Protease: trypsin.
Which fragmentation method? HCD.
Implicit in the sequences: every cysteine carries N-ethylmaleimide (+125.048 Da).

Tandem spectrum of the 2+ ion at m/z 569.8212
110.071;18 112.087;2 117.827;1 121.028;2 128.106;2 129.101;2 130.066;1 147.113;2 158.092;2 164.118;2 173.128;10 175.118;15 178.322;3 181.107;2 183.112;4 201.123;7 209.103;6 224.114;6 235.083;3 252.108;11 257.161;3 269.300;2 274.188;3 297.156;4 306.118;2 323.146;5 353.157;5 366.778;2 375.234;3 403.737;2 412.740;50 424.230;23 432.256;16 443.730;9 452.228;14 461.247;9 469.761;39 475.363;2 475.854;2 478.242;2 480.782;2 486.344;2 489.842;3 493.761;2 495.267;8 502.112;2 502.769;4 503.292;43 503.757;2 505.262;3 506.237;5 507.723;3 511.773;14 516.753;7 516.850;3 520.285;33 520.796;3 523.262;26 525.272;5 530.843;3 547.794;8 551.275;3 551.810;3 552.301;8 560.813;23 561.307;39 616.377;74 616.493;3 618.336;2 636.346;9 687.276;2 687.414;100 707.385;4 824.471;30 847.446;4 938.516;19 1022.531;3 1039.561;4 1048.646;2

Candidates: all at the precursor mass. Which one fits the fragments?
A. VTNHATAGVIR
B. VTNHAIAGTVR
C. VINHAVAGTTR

(B)
Matched b and y ions by option: 12 for A, 18 for B and 3 for C.

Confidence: 99%
Matched peaks: 110.071 = immonium H, 112.087 = immonium R-17, 158.092 = y1-17, 173.128 = a2, 175.118 = y1, 181.107 = internal HA-28, 183.112 = b2-18, 201.123 = b2, 209.103 = internal HA, 224.114 = internal NH-28, 252.108 = internal NH, 257.161 = y2-17, 274.188 = y2, 297.156 = b3-18, 323.146 = internal NHA, 353.157 = internal TNH, 375.234 = y3, 403.737 = y8-18^2+, 412.740 = y8^2+, 424.230 = a4, 432.256 = y4, 452.228 = b4, 461.247 = y9-17^2+, 469.761 = y9^2+, 495.267 = a5, 503.292 = y5, 506.237 = b5-17, 511.773 = y10-17^2+, 520.285 = y10^2+, 523.262 = b5, 560.813 = parent-18^2+, 561.307 = parent-17^2+, 616.377 = y6, 618.336 = b6-18, 636.346 = b6, 687.414 = y7, 707.385 = b7, 824.471 = y8, 847.446 = b9-18, 938.516 = y9, 1022.531 = y10-17, 1039.561 = y10